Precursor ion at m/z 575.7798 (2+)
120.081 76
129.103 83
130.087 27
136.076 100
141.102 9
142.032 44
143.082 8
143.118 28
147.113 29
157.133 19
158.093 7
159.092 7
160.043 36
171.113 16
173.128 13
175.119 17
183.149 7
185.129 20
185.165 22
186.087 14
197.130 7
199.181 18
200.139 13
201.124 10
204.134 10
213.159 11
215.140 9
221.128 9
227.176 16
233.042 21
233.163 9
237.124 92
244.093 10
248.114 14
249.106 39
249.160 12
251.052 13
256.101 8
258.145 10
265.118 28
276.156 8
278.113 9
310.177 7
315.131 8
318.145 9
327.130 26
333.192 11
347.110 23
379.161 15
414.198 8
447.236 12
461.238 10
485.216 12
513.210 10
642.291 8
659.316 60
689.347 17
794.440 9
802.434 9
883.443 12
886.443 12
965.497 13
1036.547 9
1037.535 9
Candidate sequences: {"TYNIPDNWK": "very strong, 99%"}
PTMs: none
Formula: C53H75N13O16
Monoisotopic mass: 1149.5455 Da
Mass error: -0.4 ppm
Bonds covered: 6 of 8
Residues whose order the peaks leave open: T1-Y2, P5-D6
Interpreted peaks:
120.081 76 unknown
129.103 83 y(1)-H2O
130.087 27 y(1)-NH3
136.076 100 immonium Y
141.102 9 unknown
142.032 44 unknown
143.082 8 unknown
143.118 28 unknown
147.113 29 y(1)
157.133 19 unknown
158.093 7 unknown
159.092 7 immonium W
160.043 36 unknown
171.113 16 unknown
173.128 13 unknown
175.119 17 unknown
183.149 7 unknown
185.129 20 unknown
185.165 22 unknown
186.087 14 unknown
197.130 7 unknown
199.181 18 unknown
200.139 13 unknown
201.124 10 unknown
204.134 10 unknown
213.159 11 unknown
215.140 9 unknown
221.128 9 unknown
227.176 16 unknown
233.042 21 unknown
233.163 9 unknown
237.124 92 a(2)
244.093 10 unknown
248.114 14 unknown
249.106 39 unknown
249.160 12 unknown
251.052 13 unknown
256.101 8 unknown
258.145 10 unknown
265.118 28 b(2)
276.156 8 unknown
278.113 9 unknown
310.177 7 unknown
315.131 8 unknown
318.145 9 unknown
327.130 26 int PDN
333.192 11 y(2)
347.110 23 unknown
379.161 15 b(3)
414.198 8 unknown
447.236 12 y(3)
461.238 10 unknown
485.216 12 unknown
513.210 10 int PDNW
642.291 8 y(5)-NH3
659.316 60 y(5)
689.347 17 unknown
794.440 9 unknown
802.434 9 unknown
883.443 12 unknown
886.443 12 y(7)
965.497 13 unknown
1036.547 9 unknown
1037.535 9 unknown

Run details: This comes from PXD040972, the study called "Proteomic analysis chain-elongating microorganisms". Experimental condition: organism: Clostridium kluyveri-dominated enrichment culture; material: cell pellet; medium: mineral medium. Enzyme used for proteolysis: trypsin. Fragmentation: HCD; instrument: Q Exactive.